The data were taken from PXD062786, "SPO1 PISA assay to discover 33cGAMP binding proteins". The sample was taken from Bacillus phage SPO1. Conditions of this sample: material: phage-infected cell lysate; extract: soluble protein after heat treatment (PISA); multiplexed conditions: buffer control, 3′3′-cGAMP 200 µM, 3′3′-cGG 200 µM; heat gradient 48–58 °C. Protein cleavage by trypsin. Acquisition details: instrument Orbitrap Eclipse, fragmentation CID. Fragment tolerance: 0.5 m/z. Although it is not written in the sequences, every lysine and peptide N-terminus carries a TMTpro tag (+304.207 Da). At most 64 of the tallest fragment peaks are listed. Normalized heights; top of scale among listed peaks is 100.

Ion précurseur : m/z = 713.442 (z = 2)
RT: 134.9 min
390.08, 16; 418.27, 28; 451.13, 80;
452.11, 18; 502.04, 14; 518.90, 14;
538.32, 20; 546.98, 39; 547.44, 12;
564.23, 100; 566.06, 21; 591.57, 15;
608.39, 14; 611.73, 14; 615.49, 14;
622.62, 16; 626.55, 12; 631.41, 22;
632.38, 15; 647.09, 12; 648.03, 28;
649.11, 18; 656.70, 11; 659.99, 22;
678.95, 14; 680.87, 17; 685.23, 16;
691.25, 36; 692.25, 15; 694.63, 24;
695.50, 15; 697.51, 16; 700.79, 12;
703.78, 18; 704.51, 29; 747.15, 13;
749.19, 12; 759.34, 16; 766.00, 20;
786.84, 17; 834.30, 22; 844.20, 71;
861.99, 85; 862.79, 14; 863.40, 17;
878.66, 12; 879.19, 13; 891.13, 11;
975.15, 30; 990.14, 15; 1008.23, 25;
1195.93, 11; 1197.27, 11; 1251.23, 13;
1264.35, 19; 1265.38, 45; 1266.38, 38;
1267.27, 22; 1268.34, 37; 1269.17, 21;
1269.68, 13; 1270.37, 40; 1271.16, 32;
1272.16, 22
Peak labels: 390.08 = a1+ | 451.13 = y1+ | 452.11 = y1+ isotope | 518.90 = a2+ | 546.98 = b2+ | 564.23 = y2+ | 659.99 = b3+ | 678.95 = y3+ | 747.15 = b4+ | 766.00 = y4+ | 844.20 = b5-H2O+ | 861.99 = b5+ | 862.79 = b5+ isotope | 879.19 = y5+ | 975.15 = b6+ | 1008.23 = y6+
Suggested sequence: IELSDLK (75%) or ITLDDIK (10%) or LELSDLK (5%)
Precursor neutral mass: 1424.869 Da